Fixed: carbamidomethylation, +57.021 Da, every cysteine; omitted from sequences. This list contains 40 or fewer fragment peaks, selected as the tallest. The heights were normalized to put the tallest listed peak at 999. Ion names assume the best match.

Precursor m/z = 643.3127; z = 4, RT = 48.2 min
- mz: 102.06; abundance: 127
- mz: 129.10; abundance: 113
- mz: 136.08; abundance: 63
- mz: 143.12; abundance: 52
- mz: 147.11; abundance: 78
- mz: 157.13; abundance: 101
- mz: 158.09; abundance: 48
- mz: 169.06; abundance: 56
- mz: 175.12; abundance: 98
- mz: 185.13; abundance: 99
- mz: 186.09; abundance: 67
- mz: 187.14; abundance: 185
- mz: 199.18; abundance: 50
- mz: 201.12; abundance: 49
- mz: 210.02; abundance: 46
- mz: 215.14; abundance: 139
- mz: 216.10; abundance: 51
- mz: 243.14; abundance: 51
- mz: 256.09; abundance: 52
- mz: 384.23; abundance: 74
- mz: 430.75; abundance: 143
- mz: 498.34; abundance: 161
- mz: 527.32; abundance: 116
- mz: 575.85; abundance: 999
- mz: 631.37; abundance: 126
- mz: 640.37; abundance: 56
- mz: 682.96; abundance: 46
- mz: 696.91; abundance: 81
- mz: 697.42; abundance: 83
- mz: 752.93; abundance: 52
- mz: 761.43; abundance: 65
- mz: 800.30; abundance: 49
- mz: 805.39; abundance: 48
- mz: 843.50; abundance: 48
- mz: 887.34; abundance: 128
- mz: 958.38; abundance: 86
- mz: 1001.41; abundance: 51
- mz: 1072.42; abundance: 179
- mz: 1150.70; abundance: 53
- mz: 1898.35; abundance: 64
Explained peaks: y10++ at 575.85, int. EL-CO at 215.14, a1+ at 102.06, y11-H2O++ at 631.37, y9++ at 527.32, y1+ at 175.12, y12++ isotope at 697.42, y12++ at 696.91, y10+++ at 384.23, y13++ at 761.43, b2-H2O+ at 169.06, y11++ at 640.37, y10+ at 1150.70, y13-NH3++ at 752.93, b3-H2O+ at 256.09, int. EL at 243.14, int. SQ at 216.10, y1-NH3+ at 158.09, y7+ at 843.50
First choice: EGSSQESDNDELEPPLKTDKPVR
Posterior probability: 90%
Not ruled out: nothing close
Modifications: none
Formula: C106H172N30O44
Monoisotopic mass: 2569.2144 Da
Error: +2.8 ppm
Matched intensity: 56%
Bonds covered: 7 of 22
Neutral mass: 2569.222 Da

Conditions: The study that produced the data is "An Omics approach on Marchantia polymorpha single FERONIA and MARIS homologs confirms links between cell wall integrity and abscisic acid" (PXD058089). The sample material stems from Marchantia polymorpha. Recorded for this sample: run type: fraction series; material: thallus with rhizoids; pooled conditions: Tak-1, Tak-2, Mpfer-1, Mpmri-1; extract: strong cation exchange fractionation; fraction: SCX fraction 6. Digested with trypsin. Instrument: Q Exactive Plus; fragmentation: HCD.